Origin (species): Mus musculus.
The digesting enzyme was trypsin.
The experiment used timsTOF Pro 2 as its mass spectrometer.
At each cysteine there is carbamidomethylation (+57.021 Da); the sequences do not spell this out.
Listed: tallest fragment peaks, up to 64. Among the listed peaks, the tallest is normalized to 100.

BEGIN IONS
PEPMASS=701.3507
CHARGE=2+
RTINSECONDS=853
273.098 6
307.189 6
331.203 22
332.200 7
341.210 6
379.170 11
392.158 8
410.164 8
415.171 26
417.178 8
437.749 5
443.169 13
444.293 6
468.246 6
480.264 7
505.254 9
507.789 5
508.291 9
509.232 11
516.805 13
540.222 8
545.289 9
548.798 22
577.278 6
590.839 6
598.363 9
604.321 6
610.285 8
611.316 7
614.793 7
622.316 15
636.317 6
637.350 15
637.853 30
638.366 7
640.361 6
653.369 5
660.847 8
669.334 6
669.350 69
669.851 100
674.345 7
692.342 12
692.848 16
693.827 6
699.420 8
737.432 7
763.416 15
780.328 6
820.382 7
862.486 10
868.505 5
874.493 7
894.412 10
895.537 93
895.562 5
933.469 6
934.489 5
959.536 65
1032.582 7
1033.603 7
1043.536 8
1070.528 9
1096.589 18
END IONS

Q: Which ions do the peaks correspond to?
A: 331.20 is y3 +VGR, 444.29 is y4 +L, 763.42 is y7 +TAM(+15.99), 862.49 is y8 +V, 959.54 is y9 +P, 480.26 is y9^2+, 1096.59 is y10 +H, 548.80 is y10^2+, 622.32 is y11^2+ +M(+15.99), 443.17 is b4, 540.22 is b5 +P, 598.36 is y6-64, 895.54 is y9-64, 379.17 is b4-64, 894.41 is b9-64, 669.35 is parent-64^2+, 692.34 is parent-18^2+, 692.85 is parent-17^2+, 669.85 is parent-64^2+ M+1

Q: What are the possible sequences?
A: ASM(+15.99)HPVTAM(+15.99)LVGR
Assignment confidence: almost certain, 99%

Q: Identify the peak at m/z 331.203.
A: The peak at m/z 331.203 comes from y3, that is, the last 3 residues (VGR), charge 1+.

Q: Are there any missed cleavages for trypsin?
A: No missed sites.